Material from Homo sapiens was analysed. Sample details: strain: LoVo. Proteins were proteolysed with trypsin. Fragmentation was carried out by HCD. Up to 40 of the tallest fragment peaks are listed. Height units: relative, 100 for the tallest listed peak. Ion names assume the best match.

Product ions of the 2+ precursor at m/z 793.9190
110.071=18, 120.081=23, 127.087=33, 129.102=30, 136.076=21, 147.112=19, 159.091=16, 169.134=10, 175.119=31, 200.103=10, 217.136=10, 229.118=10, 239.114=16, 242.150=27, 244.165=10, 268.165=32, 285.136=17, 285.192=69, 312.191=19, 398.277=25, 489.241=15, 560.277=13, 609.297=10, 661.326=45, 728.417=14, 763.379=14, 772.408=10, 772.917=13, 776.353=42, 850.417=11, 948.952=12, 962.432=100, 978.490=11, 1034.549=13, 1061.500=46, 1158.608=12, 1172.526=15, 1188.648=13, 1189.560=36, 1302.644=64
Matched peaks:
175.119,y1 +R
489.241,y4 +GQE
560.277,y5 +A
661.326,y6 +T
776.353,y7 +D
962.432,y8 +W
1061.500,y9 +V
1189.560,y10 +Q
1302.644,y11 +L
285.192,b2 +[+43.0058]-IK
398.277,b3 +L
1172.526,y10-17
268.165,b2-17
129.102,a1
242.150,LQ internal
159.091,imm. W
Interpretation: [+43.0058]-IKLQVWDTAGQER, probability 0.99
Share of listed intensity explained: 63%; Protein match: Ras-related protein Rab-13 (RAB13, P51153); Protein positions: 57-69